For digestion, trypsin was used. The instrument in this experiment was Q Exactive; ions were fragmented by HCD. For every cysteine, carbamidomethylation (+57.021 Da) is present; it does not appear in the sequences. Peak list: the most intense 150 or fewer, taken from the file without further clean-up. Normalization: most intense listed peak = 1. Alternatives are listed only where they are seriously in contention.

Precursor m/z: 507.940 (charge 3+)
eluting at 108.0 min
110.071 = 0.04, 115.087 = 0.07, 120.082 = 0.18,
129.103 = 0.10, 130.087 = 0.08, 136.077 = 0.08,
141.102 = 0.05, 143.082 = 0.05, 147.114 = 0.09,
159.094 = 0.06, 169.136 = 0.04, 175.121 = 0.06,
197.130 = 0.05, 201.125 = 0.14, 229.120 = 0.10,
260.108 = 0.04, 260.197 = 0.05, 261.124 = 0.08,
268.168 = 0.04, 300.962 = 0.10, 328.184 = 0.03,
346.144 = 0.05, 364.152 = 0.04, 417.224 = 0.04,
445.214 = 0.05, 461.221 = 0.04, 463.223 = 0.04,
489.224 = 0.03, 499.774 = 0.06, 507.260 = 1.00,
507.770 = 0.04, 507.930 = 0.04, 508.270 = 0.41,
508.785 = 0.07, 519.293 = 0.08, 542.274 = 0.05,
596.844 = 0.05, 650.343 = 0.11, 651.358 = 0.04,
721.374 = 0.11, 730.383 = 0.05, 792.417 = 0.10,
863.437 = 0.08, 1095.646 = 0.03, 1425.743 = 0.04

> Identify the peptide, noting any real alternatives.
{"FDTVPVAAAMCVLK": "99%"}

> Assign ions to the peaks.
y1 at 147.114, y2 at 260.197, y4 at 519.293, y5 at 650.343, y6 at 721.374, y7 at 792.417, y8 at 863.437, b3 at 364.152, b4 at 463.223, b7 at 730.383, y1-H2O at 129.103, y1-NH3 at 130.087, b3-H2O at 346.144, b4-H2O at 445.214, b5-H2O at 542.274, int AA-CO at 115.087, int AA at 143.082, int VP-CO at 169.136, int VP at 197.130, int TV at 201.125, int CV at 260.108, int PVA at 268.168, immonium F at 120.082

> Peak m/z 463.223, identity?
Peak at m/z 463.223, assigned b4: the first 4 residues (FDTV), charge 1+.

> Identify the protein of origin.
Splicing factor 3B subunit 3 (SF3B3, Q15393), residues 330 to 343.

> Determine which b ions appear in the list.
b3, b4 and b7.

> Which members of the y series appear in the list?
y1, y2, y4, y5, y6, y7 and y8.